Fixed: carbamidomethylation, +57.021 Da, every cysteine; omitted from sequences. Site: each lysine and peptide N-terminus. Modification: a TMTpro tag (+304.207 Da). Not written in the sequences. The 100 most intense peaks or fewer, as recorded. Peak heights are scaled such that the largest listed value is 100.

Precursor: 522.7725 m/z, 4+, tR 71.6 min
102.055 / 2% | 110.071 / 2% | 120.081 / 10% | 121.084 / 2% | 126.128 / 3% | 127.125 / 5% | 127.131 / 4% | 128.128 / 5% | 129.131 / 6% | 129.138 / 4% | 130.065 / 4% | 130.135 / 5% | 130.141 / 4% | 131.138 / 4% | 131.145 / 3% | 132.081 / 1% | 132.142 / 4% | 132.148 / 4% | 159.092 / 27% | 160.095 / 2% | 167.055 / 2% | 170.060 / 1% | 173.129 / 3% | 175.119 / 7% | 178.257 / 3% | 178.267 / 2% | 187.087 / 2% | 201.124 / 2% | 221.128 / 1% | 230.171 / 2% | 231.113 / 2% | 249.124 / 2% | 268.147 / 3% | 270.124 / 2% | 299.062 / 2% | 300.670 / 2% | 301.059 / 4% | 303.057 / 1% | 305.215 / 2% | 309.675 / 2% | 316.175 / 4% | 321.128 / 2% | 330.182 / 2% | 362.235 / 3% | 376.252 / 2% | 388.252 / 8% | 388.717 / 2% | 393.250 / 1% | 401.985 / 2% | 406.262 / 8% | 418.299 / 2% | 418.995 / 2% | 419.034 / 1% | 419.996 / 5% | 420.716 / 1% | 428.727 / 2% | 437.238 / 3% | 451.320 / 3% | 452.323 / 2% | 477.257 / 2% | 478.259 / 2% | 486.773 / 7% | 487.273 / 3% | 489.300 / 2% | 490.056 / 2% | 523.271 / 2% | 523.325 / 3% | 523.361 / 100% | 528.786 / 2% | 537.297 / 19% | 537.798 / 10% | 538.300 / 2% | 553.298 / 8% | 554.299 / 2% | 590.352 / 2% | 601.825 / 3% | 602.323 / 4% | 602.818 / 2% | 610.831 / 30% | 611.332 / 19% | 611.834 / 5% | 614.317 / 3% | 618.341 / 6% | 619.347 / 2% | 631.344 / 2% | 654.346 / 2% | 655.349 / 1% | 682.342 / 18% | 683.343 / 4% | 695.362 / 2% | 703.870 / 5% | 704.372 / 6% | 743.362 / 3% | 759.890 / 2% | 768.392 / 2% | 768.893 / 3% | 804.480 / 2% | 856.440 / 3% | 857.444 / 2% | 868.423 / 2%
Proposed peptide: TM[+15.9949]EWFTVLEHYRR (prob. 99%)
Formula: C89[13C]7H143N23[15N]2O25S
Theoretical neutral mass: 2087.0583 Da
Bonds covered: 9 of 12
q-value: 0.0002
Protein: Myosin-binding protein C, cardiac-type (Mybpc3, O70468)
Peak identities: 175.119 y1, 631.344 y4, 316.175 y4++, 437.238 y6++, 486.773 y7++, 537.297 y8++, 610.831 y9++, 703.870 y10++, 768.392 y11++, 406.262 b1, 553.298 b2, 682.342 b3, 868.423 b4, 477.257 y3-NH3, 614.317 y4-NH3, 743.362 y5-NH3, 856.440 y6-NH3, 428.727 y6-NH3++, 478.259 y7-NH3++, 528.786 y8-NH3++, 601.825 y9-H2O++, 602.323 y9-NH3++, 695.362 y10-NH3++, 489.300 b2-CH4SO, 618.341 b3-CH4SO, 654.346 a3, 173.129 internal TV-CO, 201.124 internal TV, 221.128 internal FT-CO, 231.113 internal FT-H2O, 249.124 internal FT, 102.055 imm(E), 110.071 imm(H), 120.081 imm(F), 159.092 imm(W), 305.215 intact tag, 126.128 tag reporter, 127.125 tag reporter, 127.131 tag reporter, 128.128 tag reporter, 129.131 tag reporter, 129.138 tag reporter, 130.135 tag reporter, 130.141 tag reporter, 131.138 tag reporter, 131.145 tag reporter, 132.142 tag reporter, 132.148 tag reporter, 121.084 imm(F) 13C, 160.095 imm(W) 13C, 487.273 y7++ 13C, 537.798 y8++ 13C, 538.300 y8++ 13C2, 554.299 b2 13C, 611.332 y9++ 13C, 611.834 y9++ 13C2, 619.347 b3-CH4SO 13C, 655.349 a3 13C, 683.343 b3 13C, 704.372 y10++ 13C, 768.893 y11++ 13C, 857.444 y6-NH3 13C

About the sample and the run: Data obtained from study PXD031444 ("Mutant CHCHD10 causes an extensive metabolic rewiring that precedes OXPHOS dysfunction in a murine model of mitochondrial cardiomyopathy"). Material from Mus musculus was analysed. Digestion enzyme: trypsin. Fragmentation was carried out by HCD, with Orbitrap Fusion Lumos as the instrument.